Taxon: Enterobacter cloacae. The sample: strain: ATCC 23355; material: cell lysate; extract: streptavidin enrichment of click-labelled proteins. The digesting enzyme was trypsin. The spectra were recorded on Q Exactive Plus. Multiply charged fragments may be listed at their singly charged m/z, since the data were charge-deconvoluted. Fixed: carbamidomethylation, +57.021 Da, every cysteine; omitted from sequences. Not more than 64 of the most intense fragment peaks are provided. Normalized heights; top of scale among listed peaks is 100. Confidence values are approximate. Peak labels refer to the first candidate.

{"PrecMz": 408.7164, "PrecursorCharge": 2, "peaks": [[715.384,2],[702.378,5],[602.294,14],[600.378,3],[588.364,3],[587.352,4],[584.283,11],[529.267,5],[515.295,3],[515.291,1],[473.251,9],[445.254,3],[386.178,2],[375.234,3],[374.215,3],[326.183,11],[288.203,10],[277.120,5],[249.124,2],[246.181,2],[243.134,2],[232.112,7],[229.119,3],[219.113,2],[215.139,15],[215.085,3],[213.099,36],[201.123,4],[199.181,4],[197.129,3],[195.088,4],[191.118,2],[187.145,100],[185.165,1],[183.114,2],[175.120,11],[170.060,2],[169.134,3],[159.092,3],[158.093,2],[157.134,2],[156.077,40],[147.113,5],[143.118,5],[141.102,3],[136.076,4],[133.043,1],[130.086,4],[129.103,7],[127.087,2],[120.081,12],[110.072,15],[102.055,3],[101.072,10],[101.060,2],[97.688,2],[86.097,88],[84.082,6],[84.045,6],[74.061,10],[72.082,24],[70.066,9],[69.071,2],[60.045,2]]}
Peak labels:
- 187.145: a2
- 86.097: imm(L/I)
- 156.077: y1
- 213.099: y2
- 215.139: b2
- 110.072: imm(H)
- 602.294: y5
- 120.081: imm(F)
- 584.283: y5-H2O
- 326.183: y3
- 74.061: a1
- 473.251: y4
- 84.045: imm(E-H2O)
- 277.120: internal EF
- 195.088: y2-H2O
- 102.055: imm(E)
- 197.129: b2-H2O
- 243.134: internal LE
- 249.124: internal EF-CO
- 715.384: y6
Possible identities:
* TLEFLGH: very high, 99%
PTMs: none | Chemical formula: C38H57N9O11 | Calculated monoisotopic mass: 815.4178 Da | Matched intensity: 68% | Bonds covered: 6 of 6 | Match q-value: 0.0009 | Protein: Arginine--tRNA ligase (argS, A0ABD0BUD5) | Location: 145-151 | Observed mass: 815.418 Da | Specificity: one end was not made by the enzyme